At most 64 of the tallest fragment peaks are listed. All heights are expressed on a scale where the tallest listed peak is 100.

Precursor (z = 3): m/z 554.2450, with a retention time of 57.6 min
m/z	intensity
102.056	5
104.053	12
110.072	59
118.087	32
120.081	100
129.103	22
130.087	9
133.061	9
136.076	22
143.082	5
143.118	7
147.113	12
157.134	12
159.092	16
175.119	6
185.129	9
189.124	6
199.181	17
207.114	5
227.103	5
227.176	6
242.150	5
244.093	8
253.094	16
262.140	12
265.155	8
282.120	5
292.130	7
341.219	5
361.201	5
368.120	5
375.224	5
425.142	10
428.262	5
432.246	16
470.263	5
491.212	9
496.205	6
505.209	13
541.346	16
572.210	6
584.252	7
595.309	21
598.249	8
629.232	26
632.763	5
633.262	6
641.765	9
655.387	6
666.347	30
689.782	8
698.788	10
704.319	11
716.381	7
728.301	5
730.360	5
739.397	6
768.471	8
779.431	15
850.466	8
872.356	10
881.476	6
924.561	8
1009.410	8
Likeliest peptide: HDDGFGVGSHWSNFV
Est. probability: 0.99
Competing matches: none close
Mods: none; Explained intensity: 48%; Source protein: Uncharacterized protein LOC116289070 (LOC116289070, A0A6P8H8J2); Position in protein: 207-221; Termini: one end was not made by the enzyme; Stretches of unproven order: H1-D2, G8-S9
Identified fragments: 120.081 (imm. F), 110.072 (imm. H), 118.087 (y1), 629.232 (b6), 253.094 (b2), 159.092 (imm. W), 505.209 (b10^2), 698.788 (b13^2), 425.142 (b4), 872.356 (b9), 641.765 (b12^2), 689.782 (b13-H2O^2), 598.249 (b11^2), 1009.410 (b10), 265.155 (y2), 572.210 (b5), 633.262 (b12-H2O^2 13C), 496.205 (b10-H2O^2), 368.120 (b3), 282.120 (internal GSH), 632.763 (b12-H2O^2), 728.301 (b7)

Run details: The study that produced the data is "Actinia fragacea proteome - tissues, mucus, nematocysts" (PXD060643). Taxon: Actinia fragacea. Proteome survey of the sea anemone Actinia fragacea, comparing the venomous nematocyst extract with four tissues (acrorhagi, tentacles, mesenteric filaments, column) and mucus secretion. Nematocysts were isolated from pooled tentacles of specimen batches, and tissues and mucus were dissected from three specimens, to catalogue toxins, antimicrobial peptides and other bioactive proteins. Conditions of this sample: extract: SDT buffer protein extract, trypsin digest. Protein cleavage by trypsin. Run on Q Exactive HF, fragmented with HCD.